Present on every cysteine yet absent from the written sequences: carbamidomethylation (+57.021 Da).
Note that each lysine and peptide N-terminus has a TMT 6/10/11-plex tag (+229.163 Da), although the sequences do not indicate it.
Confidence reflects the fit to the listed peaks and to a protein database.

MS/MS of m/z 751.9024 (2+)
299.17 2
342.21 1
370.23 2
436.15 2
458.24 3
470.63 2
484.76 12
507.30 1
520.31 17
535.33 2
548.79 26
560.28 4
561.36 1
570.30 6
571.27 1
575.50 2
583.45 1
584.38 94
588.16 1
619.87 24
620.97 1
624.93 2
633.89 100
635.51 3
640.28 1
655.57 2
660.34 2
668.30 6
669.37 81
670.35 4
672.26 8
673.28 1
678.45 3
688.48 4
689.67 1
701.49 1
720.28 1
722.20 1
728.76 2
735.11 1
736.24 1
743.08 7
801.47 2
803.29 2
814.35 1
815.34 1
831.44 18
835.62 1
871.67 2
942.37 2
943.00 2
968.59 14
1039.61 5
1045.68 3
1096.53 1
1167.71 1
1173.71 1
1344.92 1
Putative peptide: NNPLYHAGAVAF (confident)
Mods: only the fixed ones; Calculated monoisotopic mass: 1501.7881 Da; Precursor mass error: +1.5 ppm; Share of listed intensity explained: 80%; Bonds covered: 9 of 11; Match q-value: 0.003; Source protein: E3 ubiquitin-protein ligase UBR5 (UBR5, O95071); Protein positions: 538-549; Taxon: Homo sapiens; Precursor neutral mass: 1501.790 Da; Specificity: one end was not made by the enzyme; Stretches of unproven order: N1-N2, P3-L4
Annotated peaks: {"b2": 458.24, "b6 2+": 484.76, "b7 2+": 520.31, "b8 2+": 548.79, "b9 2+": 584.38, "b10 2+": 633.89, "b4": 668.30, "b11 2+": 669.37, "y7": 672.26, "y7 isotope": 673.28, "p-H2O 2+": 743.08, "b5": 831.44, "b6": 968.59, "b7": 1039.61, "y10": 1045.68}

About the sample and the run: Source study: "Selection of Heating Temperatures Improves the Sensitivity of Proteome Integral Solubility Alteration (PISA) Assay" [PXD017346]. The sample was prepared from Homo sapiens. Conditions of this sample: material: cell line lysate. The enzyme used for digestion was trypsin. Which instrument and fragmentation? Orbitrap Fusion and CID. Fragment tolerance: 0.5 m/z.